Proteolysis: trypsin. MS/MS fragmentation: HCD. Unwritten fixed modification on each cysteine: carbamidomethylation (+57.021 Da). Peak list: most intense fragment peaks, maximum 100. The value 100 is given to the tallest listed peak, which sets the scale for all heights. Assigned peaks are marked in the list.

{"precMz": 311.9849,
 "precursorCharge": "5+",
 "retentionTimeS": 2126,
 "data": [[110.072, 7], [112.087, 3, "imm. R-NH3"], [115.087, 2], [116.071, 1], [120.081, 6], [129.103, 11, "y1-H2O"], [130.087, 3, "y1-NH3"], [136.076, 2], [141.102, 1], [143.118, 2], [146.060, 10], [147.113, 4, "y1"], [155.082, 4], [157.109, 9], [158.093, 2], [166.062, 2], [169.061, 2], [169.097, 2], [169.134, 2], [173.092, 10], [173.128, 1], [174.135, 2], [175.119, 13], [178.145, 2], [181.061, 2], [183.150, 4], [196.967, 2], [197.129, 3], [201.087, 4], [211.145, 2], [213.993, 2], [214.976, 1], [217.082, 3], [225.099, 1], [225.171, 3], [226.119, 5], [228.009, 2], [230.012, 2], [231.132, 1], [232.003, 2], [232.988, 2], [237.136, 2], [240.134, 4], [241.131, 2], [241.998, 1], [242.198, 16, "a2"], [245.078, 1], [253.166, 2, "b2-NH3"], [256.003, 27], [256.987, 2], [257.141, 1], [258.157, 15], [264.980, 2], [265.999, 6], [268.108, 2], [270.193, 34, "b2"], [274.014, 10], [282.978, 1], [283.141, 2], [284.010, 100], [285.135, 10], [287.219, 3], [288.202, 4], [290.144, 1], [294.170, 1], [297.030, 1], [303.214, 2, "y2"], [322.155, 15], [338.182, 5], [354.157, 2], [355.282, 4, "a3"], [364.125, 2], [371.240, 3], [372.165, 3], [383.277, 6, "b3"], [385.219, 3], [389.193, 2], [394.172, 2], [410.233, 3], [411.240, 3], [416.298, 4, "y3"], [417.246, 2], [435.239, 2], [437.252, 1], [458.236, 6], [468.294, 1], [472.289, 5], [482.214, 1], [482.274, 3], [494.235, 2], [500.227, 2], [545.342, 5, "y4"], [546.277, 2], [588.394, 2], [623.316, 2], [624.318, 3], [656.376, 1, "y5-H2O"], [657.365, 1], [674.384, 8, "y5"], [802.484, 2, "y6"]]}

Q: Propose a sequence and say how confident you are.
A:
- RLIAEGNKEELRK (99%)

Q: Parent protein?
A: Phosphopentomutase (PGM2, Q96G03), residues 37 to 49.